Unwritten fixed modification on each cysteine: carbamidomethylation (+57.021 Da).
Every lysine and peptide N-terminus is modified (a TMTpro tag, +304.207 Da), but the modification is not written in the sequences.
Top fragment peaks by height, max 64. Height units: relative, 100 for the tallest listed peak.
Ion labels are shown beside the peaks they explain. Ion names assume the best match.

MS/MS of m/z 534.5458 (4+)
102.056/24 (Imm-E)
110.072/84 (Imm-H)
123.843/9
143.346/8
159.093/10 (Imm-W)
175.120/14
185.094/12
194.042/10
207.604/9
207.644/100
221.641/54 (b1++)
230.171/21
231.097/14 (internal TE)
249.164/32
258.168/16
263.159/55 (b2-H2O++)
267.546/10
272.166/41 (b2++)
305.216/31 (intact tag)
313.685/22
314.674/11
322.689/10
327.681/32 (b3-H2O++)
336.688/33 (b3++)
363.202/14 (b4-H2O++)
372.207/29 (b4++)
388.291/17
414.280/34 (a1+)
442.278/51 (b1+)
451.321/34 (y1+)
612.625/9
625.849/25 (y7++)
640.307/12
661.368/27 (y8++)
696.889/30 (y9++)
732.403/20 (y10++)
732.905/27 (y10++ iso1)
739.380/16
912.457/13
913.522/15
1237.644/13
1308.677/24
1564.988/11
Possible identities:
- HTEAAAAQREEWK | 0.99
Mods: only the fixed ones; Elemental formula: C81[13C]14H149N23[15N]4O28; Theoretical neutral mass: 2134.1416 Da; Cleavages seen: 7 of 12; From protein: Heterogeneous nuclear ribonucleoprotein D0 (Hnrnpd, Q60668); Species: Mus musculus; Precursor neutral mass: 2134.154 Da; Order not fixed by the main ion series: A7-W12

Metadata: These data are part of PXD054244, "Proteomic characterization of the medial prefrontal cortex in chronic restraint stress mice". Source species: Mus musculus. The peptides come from proteins digested with trypsin. The data come from Orbitrap Fusion Lumos.